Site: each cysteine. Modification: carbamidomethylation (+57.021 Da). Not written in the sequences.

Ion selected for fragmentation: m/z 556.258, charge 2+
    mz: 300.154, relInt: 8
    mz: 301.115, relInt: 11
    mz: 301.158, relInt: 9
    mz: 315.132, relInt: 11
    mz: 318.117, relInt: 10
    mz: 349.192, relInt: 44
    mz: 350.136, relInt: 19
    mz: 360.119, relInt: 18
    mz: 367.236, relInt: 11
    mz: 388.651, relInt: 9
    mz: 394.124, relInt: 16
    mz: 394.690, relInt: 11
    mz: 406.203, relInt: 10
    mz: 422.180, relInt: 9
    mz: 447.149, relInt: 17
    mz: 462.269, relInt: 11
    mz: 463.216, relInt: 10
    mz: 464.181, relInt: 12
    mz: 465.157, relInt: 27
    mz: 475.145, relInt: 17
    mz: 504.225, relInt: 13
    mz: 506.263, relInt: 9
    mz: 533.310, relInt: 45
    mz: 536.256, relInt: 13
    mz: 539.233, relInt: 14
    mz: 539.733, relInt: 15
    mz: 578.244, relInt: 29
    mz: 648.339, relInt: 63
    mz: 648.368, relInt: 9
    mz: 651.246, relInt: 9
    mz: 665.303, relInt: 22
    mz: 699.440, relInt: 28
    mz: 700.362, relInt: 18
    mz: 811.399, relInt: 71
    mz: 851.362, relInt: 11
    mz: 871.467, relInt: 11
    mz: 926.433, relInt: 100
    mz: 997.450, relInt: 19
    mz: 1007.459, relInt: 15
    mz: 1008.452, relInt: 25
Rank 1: NADYDALMAK (99%)
Modified residues: none | Formula: C47H74N12O17S | Theoretical neutral mass: 1110.5016 Da | Bond coverage: 7 of 9 | Protein match: Oligopeptide ABC transporter, periplasmic oligopeptide-binding protein (BruAb2_0684, Q577U3) | Residues: 453-462 | Organism: Brucella abortus
Peak identities: y8 = 926.433; y7 = 811.399; y6 = 648.339; y5 = 533.310; y3 = 349.192; int(ADY) = 350.136; y9 = 997.450; b4-NH3 = 447.149; int(DYD) = 394.124; b4 = 464.181; b3 = 301.115; y4 = 462.269; y7^2 = 406.203; int(YDAL) = 463.216; int(DAL) = 300.154

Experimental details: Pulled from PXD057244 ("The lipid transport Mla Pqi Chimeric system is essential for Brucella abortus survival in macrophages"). The material is from Brucella abortus. Conditions of this sample: material: cell lysate; extract: Strep-tag affinity pull-down of MpcA (MagStrep XT beads). Protease for the digest: trypsin. The data come from timsTOF Pro.